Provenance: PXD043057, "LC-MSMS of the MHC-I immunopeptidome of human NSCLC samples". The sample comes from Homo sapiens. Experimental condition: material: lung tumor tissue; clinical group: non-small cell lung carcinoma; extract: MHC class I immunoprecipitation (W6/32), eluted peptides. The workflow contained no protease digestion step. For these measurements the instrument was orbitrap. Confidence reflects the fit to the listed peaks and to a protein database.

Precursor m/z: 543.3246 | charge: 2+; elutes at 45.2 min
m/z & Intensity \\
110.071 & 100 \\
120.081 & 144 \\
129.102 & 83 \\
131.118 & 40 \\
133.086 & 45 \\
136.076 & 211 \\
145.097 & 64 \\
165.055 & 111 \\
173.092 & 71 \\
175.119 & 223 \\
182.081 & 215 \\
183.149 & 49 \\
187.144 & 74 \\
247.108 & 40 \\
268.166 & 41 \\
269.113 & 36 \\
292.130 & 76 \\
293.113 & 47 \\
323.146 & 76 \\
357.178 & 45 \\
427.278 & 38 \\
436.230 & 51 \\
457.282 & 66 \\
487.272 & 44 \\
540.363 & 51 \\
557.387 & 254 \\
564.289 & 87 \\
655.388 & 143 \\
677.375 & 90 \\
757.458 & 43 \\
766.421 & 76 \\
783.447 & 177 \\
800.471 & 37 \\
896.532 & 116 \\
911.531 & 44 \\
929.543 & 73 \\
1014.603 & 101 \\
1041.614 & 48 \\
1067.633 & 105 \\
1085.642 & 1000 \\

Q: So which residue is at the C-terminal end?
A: R, arginine.

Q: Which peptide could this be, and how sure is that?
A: ATLQDIIRR
How sure: firm, 99%

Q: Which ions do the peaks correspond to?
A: 145.097: a2, 173.092: b2, 175.119: y1, 268.166: b3-H2O, 357.178: internal LQD, 427.278: y3-NH3, 457.282: y7++, 540.363: y4-NH3, 557.387: y4, 655.388: y5-NH3, 783.447: y6-NH3, 800.471: y6, 896.532: y7-NH3, 911.531: b8, 1014.603: y8, 1085.642: precursor